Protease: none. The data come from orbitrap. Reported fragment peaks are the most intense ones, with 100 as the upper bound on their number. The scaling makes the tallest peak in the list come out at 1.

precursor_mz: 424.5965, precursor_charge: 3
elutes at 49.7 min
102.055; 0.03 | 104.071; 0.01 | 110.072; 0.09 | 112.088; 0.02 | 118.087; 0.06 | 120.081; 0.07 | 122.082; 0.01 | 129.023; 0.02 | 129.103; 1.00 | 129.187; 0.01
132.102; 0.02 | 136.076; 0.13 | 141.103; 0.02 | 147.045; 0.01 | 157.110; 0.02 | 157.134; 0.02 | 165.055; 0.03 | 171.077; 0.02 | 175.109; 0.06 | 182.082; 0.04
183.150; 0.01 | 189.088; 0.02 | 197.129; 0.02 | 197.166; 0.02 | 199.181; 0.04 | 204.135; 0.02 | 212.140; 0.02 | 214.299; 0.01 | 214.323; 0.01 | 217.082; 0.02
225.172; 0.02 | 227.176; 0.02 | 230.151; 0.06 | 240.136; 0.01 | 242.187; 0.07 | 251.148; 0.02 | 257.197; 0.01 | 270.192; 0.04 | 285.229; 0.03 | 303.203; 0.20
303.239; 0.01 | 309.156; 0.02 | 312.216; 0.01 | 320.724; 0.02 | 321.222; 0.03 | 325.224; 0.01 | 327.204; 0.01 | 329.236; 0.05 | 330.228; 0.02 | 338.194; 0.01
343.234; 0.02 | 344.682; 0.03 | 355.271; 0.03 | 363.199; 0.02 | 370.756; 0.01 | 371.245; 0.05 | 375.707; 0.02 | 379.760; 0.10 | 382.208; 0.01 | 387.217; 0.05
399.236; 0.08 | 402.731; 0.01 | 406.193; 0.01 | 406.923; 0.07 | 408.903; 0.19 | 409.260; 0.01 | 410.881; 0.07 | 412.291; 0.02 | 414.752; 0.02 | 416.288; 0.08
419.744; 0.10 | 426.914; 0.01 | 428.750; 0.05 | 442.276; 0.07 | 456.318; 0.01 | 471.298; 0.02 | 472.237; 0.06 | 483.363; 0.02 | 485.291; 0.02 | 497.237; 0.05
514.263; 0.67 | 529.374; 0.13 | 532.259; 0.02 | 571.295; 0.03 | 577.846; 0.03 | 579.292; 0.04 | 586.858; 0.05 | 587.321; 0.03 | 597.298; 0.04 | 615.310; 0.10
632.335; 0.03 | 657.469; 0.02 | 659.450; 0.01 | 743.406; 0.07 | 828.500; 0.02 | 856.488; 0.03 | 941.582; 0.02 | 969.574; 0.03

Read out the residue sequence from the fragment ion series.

Precursor neutral mass is 1270.768 Da (m/z 424.5965, charge state 3+).

y series from the C-terminal end, starting value H2O + H+ (19.018):
y1 118.087: +99.069 = V
y2 175.109: +57.022 = G
y3 303.203: +128.094 = K
y4 416.288: +113.085 = L/I
y5 529.374: +113.086 = L/I
y6 657.469: +128.095 = K
Final y -> MH+: 614.31 = a gap, left open

The b-ion series, read from the N-terminus, with a start of 1.007 (one proton):
b2 270.192: +269.185 = tentatively L/I + R, order unknown
b3 399.236: +129.044 = E
b4 514.263: +115.027 = D
b5 615.310: +101.047 = T
b6 743.406: +128.096 = K
b7 856.488: +113.082 = L/I
b8 969.574: +113.086 = L/I
From the final b ion to the whole peptide (MH+ minus water): 284.19 = tentatively K + R, order unknown

Sequence with mass gaps: [gap 269.185]EDTKLLKGV. Any L could be I.

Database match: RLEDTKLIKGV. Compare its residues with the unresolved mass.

269.185 = RL (calculated 269.185)
Peptide mass: 1270.761 Da (calculated).

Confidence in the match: 99%
Annotated peaks:
102.055,immonium E
112.088,immonium R-17
118.087,y1
175.109,y2
189.088,int(DT-28)
199.181,int(LI-28)
212.140,int(TK-18)
217.082,int(DT)
227.176,int(LI)
230.151,int(TK)
242.187,int(KL)
270.192,b2
303.203,y3
320.724,y6-17^2
325.224,int(TKL-18)
329.236,y6^2
343.234,int(TKL)
355.271,int(KLI)
363.199,b6-18^2
370.756,y7-18^2
371.245,a3
379.760,y7^2
382.208,b3-17
399.236,b3
412.291,int(LIKG)
416.288,y4
419.744,b7-18^2
428.750,b7^2
456.318,int(TKLI)
483.363,int(KLIK)
485.291,b8^2
497.237,b4-17
514.263,b4
529.374,y5
577.846,b10^2
597.298,b5-18
615.310,b5
657.469,y6
743.406,b6
828.500,a7
856.488,b7
941.582,a8
969.574,b8